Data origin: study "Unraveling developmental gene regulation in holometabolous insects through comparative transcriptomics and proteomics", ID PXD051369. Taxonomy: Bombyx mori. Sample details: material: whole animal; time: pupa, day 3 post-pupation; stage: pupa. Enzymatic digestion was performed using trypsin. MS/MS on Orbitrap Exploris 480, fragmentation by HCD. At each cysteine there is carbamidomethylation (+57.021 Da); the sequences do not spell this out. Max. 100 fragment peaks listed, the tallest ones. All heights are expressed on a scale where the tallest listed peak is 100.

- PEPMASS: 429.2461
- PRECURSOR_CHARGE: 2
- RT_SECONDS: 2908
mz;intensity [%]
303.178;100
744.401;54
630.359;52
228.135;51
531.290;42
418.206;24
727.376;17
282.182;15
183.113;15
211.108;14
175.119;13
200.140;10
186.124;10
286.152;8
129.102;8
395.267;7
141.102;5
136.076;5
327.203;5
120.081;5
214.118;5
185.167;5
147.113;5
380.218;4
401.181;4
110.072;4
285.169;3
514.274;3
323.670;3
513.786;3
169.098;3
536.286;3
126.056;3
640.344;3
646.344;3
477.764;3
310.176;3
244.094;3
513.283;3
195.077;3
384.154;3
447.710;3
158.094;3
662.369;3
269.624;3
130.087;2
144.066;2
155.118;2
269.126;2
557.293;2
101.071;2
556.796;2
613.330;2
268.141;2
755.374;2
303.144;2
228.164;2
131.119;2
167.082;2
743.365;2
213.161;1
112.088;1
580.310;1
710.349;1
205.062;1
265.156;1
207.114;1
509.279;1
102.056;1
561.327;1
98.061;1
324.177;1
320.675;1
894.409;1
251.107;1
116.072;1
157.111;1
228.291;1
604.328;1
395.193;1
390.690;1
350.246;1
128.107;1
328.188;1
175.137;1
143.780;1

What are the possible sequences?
{"INVLDQR": "99%"}

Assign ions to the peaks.
175.12: y1 | 303.18: y2 | 418.21: y3 | 531.29: y4 | 630.36: y5 | 744.40: y6 | 228.14: b2 | 327.20: b3 | 157.11: y1-H2O | 158.09: y1-NH3 | 285.17: y2-H2O | 286.15: y2-NH3 | 401.18: y3-NH3 | 513.28: y4-H2O | 613.33: y5-NH3 | 727.38: y6-NH3 | 211.11: b2-NH3 | 310.18: b3-NH3 | 200.14: a2 | 185.17: internal VL-CO | 186.12: internal NV-CO | 213.16: internal VL | 214.12: internal NV | 244.09: internal DQ | 328.19: internal VLD | 101.07: immonium Q | 112.09: immonium R-NH3

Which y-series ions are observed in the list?
y1, y2, y3, y4, y5 and y6.

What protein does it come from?
Apolipoprotein D (692624, A0A8R2GCQ3), residues 528 to 534 (shared; other genes: 3).

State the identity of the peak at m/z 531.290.
The ion at m/z 531.290 is y4, corresponding to the last 4 residues (LDQR), charge 1+.